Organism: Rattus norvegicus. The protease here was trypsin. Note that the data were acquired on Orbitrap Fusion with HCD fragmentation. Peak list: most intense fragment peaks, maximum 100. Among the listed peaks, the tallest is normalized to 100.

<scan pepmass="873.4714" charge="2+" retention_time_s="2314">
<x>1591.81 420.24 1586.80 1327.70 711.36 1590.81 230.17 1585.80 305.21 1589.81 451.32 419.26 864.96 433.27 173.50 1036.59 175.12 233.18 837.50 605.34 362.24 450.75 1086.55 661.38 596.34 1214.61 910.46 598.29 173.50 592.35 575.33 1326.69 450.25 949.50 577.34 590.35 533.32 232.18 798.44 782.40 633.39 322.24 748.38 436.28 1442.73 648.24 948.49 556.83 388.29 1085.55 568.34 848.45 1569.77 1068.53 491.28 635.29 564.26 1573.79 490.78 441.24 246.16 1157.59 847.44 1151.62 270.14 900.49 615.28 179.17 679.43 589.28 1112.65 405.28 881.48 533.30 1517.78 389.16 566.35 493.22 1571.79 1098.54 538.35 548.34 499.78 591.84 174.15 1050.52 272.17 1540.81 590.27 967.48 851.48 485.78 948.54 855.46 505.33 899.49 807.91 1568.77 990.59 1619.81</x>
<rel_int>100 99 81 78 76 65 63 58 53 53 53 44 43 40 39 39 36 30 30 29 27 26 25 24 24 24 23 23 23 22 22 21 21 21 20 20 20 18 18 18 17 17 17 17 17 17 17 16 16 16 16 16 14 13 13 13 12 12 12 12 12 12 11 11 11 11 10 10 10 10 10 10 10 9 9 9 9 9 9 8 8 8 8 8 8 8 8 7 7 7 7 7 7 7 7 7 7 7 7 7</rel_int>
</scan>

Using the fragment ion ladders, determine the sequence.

Neutral mass 1744.928 Da (precursor m/z 873.4714, 2+).

In the y series, reading runs from the C-terminus and begins at water plus a proton (19.018):
y1 175.12: +156.10 = R
y2 246.16: +71.04 = A
y4 493.22: +247.06 = tentatively C(+57.02) + S, order unknown
y5 564.26: +71.04 = A
y6 635.29: +71.03 = A
y7 748.38: +113.09 = L/I
y8 847.44: +99.06 = V
y9 948.49: +101.05 = T
y10 1085.55: +137.06 = H
y 1326.69: +241.14 = tentatively L/I + Q, order unknown
What remains between the final y ion and the whole peptide (MH+)? 419.25 = D with the terminal +304.21

b series (read from the N-terminus; start 1.007, a proton):
b1 420.24: +419.23 = D with the terminal +304.21
b2 533.32: +113.08 = L/I
b3 590.35: +57.03 = G
b4 661.38: +71.03 = A
b5 798.44: +137.06 = H
b6 899.49: +101.05 = T

Reading, N- to C-terminus: [TMTpro]-DLGAHTVLAA<247.06>AR (unresolved stretches are given as masses). Any L could be I.

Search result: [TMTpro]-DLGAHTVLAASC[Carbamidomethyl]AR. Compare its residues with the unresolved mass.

247.06 = SC[Carbamidomethyl] (calculated 247.063)
Peptide mass: 1744.921 Da (calculated).

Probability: 99%
Peak annotations: y1 at 175.12; y2 at 246.16; y4 at 493.22; y5 at 564.26; y6 at 635.29; y7 at 748.38; y8 at 847.44; y9 at 948.49; y10 at 1085.55; y13 at 1326.69; b1 at 420.24; b2 at 533.32; b3 at 590.35; b4 at 661.38; b5 at 798.44; b6 at 899.49; b7++ at 499.78; b9++ at 591.84; y3-NH3 at 389.16; y10-NH3 at 1068.53; b6-H2O at 881.48; b7-H2O++ at 490.78; a2 at 505.33; a4 at 633.39; tag ion at 305.21; b7-H2O++ 13C at 491.28